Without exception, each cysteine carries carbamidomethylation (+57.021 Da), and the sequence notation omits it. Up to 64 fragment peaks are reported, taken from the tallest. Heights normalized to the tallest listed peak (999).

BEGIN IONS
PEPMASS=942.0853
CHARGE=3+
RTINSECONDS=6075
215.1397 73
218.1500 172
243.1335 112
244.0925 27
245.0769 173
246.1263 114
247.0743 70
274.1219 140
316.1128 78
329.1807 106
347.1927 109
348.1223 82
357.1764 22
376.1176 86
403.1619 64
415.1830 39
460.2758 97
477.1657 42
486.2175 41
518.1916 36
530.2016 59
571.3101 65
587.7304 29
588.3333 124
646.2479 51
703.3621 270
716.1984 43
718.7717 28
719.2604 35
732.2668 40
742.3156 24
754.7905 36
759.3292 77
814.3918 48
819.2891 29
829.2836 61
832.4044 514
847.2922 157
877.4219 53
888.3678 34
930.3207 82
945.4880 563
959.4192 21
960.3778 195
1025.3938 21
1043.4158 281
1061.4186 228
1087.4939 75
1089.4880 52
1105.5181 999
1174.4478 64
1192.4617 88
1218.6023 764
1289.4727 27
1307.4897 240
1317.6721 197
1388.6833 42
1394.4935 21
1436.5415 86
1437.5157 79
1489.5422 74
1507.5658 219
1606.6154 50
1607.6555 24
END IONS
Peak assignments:
m/z 218.1500: y_2
m/z 347.1927: y_3
m/z 460.2758: y_4
m/z 588.3333: y_5
m/z 703.3621: y_6
m/z 832.4044: y_7
m/z 945.4880: y_8
m/z 1105.5181: y_9
m/z 1218.6023: y_10
m/z 1317.6721: y_11
m/z 243.1335: b_2
m/z 415.1830: b_4
m/z 530.2016: b_5
m/z 732.2668: b_7
m/z 847.2922: b_8
m/z 960.3778: b_9
m/z 1061.4186: b_10
m/z 1192.4617: b_11
m/z 1307.4897: b_12
m/z 1436.5415: b_13
m/z 1507.5658: b_14
m/z 329.1807: y_3-H2O
m/z 571.3101: y_5-NH3
m/z 814.3918: y_7-H2O
m/z 1087.4939: y_9-H2O
m/z 829.2836: b_8-H2O
m/z 1043.4158: b_10-H2O
m/z 1174.4478: b_11-H2O
m/z 1289.4727: b_12-H2O
m/z 215.1397: a_2
m/z 244.0925: internal DQ
m/z 245.0769: internal DE
m/z 246.1263: internal IC-CO
m/z 247.0743: internal MD
m/z 274.1219: internal IC
m/z 316.1128: internal DEA
m/z 348.1223: internal TMD
m/z 357.1764: internal DQL
m/z 376.1176: internal MDE
m/z 403.1619: internal CLE
m/z 477.1657: internal TMDE
m/z 486.2175: internal LEDQ
m/z 518.1916: internal CLED
Proposed sequence: IEGDDSDDLTMDEAVICLEDQLEAK
P(correct): 99%
Chemical formula: C115H186N28O50S2
Mass error: +0.9 ppm
Explained intensity: 89%
Bonds covered: 20 of 24
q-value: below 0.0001
Protein match: Phosphatidylserine decarboxylase proenzyme 2 (PSD2, A0A8S9A5E1)
Residues: 526-550
Species: Sordaria macrospora
Measured neutral mass: 2823.234 Da

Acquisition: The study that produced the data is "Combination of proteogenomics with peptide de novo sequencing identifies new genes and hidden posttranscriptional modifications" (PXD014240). Source organism: Sordaria macrospora. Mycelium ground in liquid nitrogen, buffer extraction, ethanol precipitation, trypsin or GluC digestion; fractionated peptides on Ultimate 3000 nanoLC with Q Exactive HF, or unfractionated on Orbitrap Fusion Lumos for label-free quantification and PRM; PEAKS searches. Peptides were produced with trypsin as the protease.